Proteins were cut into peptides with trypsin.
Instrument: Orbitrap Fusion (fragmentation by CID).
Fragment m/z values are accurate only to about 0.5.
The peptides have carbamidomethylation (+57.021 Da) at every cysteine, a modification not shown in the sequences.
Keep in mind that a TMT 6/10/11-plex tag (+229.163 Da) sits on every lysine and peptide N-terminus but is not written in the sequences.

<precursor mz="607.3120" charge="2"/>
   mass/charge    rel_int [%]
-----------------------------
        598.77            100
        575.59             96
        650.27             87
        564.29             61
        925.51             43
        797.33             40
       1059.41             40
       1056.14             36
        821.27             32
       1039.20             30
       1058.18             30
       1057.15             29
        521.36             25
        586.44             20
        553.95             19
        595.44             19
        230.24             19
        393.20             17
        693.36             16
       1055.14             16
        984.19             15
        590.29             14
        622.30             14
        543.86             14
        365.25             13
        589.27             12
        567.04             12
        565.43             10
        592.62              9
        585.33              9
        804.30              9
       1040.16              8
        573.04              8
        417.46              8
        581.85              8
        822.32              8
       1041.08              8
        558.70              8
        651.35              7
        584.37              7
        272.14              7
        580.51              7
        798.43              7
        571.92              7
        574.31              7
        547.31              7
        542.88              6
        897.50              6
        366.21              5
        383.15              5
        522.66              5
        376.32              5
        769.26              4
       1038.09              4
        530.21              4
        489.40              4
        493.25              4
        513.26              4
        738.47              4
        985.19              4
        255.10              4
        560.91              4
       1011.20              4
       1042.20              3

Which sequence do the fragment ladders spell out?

The precursor ion at m/z 607.3120 carries charge 2+, so its neutral mass is 1212.609 Da.

y series from the C-terminal end, starting value H2O + H+ (19.018):
y(n) 564.29: +545.27 = an open gap
y(n) 693.36: +129.07 = E
y(n) 821.27: +127.91 = Q
Last y ion to MH+: 392.35 = Y with the terminal +229.16

The b series goes from the N-terminus, and its starting value is a proton (1.007):
b1 393.20: +392.19 = Y with the terminal +229.16
b2 521.36: +128.16 = Q
b3 650.27: +128.91 = E
b4 797.33: +147.06 = F
b5 925.51: +128.18 = Q
Final b -> MH+ less water: 270.10 = maybe N + R; order not shown

Reading, N- to C-terminus: YQEFQ(270.10 Da) (unresolved stretches are given as masses).

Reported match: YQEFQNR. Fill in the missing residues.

- NR: calculated 270.144, observed 270.10
Whole peptide: calculated 1212.609 Da, measured 1212.609.

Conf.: almost certain, 99%
Peak assignments:
ion	m/z
y2-NH3	272.14
a1	365.25
b1	393.20
a2	493.25
b2	521.36
y4-NH3	547.31
y4	564.29
y4 13C	565.43
p-H2O++	598.77
a3	622.30
b3	650.27
b3 13C	651.35
y5	693.36
b4	797.33
b4 13C	798.43
y6-NH3	804.30
y6	821.27
y6 13C	822.32
a5	897.50
b5	925.51